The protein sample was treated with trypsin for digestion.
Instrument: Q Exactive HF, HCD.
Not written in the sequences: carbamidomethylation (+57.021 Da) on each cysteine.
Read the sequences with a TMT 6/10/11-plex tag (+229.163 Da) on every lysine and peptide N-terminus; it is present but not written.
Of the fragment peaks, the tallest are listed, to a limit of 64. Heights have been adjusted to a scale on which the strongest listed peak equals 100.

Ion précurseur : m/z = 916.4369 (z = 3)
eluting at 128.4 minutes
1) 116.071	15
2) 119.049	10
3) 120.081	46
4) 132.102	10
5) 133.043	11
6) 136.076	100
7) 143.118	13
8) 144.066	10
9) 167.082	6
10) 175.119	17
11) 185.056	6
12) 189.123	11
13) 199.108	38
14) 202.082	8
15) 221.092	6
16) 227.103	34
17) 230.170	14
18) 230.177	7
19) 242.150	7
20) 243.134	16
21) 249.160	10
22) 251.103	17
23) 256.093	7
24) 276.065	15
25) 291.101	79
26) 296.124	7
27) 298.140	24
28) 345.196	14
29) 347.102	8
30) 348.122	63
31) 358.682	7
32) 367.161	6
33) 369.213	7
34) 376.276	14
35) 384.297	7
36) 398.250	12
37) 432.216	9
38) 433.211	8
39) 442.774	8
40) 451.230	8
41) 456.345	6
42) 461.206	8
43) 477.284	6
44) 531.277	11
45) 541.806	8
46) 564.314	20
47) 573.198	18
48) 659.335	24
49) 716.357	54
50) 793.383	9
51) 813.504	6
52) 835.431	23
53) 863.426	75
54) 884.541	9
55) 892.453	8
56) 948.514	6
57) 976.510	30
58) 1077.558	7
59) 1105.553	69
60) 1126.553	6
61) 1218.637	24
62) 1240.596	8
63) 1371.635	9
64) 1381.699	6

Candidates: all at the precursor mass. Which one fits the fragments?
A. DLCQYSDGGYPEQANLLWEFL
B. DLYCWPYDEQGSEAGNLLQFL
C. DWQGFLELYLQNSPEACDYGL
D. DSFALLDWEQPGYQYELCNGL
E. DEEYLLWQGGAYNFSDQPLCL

Chosen: C (DWQGFLELYLQNSPEACDYGL). b and y ions that find a matching peak: 2 for A, 2 for B, 11 for C, 3 for D and 2 for E.

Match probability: 99%
Interpreted peaks:
Y immonium 136.076
b5 863.426
b7 1105.553
b4 716.357
F immonium 120.081
int(PE-28) 199.108
int(PE) 227.103
b6 976.510
b8 1218.637
int(PEA) 298.140
b3 659.335
a5 835.431
int(PEACD) 573.198
int(LE) 243.134
int(CD) 276.065
b1 345.196
cleaved tag 230.170
C(cam) immonium 133.043
y2 189.123
b2 531.277
y1 132.102
int(ACD) 347.102
int(NS) 202.082
a7 1077.558
int(LQ) 242.150
int(YG) 221.092
b9 1381.699
a6 948.514